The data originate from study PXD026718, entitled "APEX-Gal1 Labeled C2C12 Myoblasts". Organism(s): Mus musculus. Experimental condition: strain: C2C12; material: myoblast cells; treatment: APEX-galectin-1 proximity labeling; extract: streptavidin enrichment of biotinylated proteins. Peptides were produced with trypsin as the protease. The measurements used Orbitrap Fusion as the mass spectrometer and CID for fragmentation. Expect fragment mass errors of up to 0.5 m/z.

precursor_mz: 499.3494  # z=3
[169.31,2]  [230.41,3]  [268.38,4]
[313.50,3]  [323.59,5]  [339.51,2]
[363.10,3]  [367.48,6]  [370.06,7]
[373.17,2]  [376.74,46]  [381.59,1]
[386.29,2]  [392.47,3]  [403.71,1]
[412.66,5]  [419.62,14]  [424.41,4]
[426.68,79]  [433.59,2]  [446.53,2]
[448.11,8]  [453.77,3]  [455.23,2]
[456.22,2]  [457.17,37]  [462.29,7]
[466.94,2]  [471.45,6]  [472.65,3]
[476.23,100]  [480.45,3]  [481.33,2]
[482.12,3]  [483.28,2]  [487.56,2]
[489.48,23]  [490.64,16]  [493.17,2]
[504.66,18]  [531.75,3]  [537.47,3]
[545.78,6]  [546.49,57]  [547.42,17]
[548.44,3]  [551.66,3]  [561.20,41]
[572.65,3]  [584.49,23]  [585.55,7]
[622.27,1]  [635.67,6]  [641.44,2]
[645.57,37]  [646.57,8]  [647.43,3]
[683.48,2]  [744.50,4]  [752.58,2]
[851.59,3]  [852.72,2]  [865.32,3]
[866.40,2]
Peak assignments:
376.74 b5++
426.68 b6++
457.17 y7++
471.45 y2-H2O
472.65 y2-H2O iso1
476.23 b7++
489.48 y2
504.66 b8++
546.49 y3
547.42 y3 iso1
561.20 b9++
584.49 b3
585.55 b3 iso1
635.67 y8++
645.57 y4
646.57 y4 iso1
752.58 b5
Best candidate: LLK[TMT6plex]PAVVGIK[TMT6plex] - very high, 99%
Modifications: a TMT 6/10/11-plex tag on K3 and a TMT 6/10/11-plex tag on K10; Monoisotopic mass: 1495.0267 Da; Bonds covered: 7 of 9; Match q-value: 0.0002; From protein: Voltage-dependent calcium channel subunit alpha-2/delta-1 (Cacna2d1, O08532); Species: Mus musculus; Precursor neutral mass: 1495.026 Da; Order not fixed by the main ion series: P4-A5